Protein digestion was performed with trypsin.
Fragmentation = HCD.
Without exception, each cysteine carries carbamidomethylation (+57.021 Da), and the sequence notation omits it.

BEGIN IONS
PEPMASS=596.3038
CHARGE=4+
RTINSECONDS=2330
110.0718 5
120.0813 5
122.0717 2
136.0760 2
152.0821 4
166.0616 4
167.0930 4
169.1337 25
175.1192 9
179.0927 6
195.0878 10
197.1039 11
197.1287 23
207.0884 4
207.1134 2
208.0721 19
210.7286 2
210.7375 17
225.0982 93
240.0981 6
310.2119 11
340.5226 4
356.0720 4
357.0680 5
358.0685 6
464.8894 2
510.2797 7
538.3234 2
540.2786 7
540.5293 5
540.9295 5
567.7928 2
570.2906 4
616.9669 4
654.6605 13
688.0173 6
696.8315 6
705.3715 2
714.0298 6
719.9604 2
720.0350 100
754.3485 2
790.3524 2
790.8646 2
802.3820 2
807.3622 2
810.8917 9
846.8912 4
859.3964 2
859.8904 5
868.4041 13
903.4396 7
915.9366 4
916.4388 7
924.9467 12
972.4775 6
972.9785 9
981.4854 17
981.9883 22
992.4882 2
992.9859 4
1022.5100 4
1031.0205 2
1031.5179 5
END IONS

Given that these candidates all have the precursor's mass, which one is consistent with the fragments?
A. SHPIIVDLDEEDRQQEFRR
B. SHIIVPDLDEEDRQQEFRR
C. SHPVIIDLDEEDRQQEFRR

SHPVIIDLDEEDRQQEFRR, candidate C. b and y ions with a match: 13 for A, 12 for B and 17 for C.

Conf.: 0.99
Fragment assignments: {"y1": 175.1192, "y7^2": 510.2797, "y7^3": 340.5226, "y8^2": 567.7928, "y10^2": 696.8315, "y10^3": 464.8894, "y11^2": 754.3485, "y12^2": 810.8917, "y12^3": 540.9295, "y13^2": 868.4041, "y14^2": 924.9467, "y14^3": 616.9669, "y15^2": 981.4854, "y15^3": 654.6605, "y16^2": 1031.0205, "y17^3": 720.0350, "y17^4": 540.2786, "b2": 225.0982, "y12-NH3^2": 802.3820, "y13-H2O^2": 859.3964, "y13-NH3^2": 859.8904, "y14-H2O^2": 915.9366, "y14-NH3^2": 916.4388, "y15-H2O^2": 972.4775, "y15-NH3^2": 972.9785, "y16-NH3^2": 1022.5100, "b2-H2O": 207.0884, "a2": 197.1039, "int. PV-CO": 169.1337, "int. PV": 197.1287, "int. PVI": 310.2119, "int. PVIID": 538.3234, "Imm-H": 110.0718, "Imm-F": 120.0813, "y17^4 M+1": 540.5293, "y15^2 M+1": 981.9883, "y16^2 M+1": 1031.5179}